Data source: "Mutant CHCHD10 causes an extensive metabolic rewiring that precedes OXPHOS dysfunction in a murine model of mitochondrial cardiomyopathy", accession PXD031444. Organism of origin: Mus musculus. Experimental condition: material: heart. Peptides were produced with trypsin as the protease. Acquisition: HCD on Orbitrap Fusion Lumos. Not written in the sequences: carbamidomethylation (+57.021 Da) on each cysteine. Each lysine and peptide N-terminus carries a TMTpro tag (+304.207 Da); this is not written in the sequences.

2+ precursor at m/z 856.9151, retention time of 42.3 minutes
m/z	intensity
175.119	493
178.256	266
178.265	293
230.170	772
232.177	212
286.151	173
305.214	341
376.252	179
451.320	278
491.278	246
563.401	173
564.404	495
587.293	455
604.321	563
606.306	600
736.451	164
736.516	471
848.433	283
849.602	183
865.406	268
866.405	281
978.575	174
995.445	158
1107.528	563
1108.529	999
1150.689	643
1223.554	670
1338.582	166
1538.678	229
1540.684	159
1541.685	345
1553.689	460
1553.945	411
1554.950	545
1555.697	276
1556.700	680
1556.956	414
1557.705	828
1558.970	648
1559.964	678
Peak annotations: y1+ +R at 175.119 | y5+ at 604.321 | y7+ +CT at 865.406 | y9+ +LE at 1107.528 | b1+ +A at 376.252 | b2+ +D at 491.278 | b3+ +D at 606.306 | b5+ +LE at 848.433 | y2-NH3+ at 286.151 | y5-NH3+ at 587.293 | cleaved tag at 305.214 | y7+ isotope at 866.405
First choice: ADDLECTPGFQR - near certain, 99%
Formula: C66[13C]7H114N18[15N]2O25S; Theoretical neutral mass: 1711.8160 Da; Precursor mass error: -0.2 ppm; Share of listed intensity explained: 27%; Bond coverage: 6 of 11; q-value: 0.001; Observed mass: 1711.816 Da; Specificity: one end was not made by the enzyme; Stretches of unproven order: L4-E5, C6-T7, P8-Q11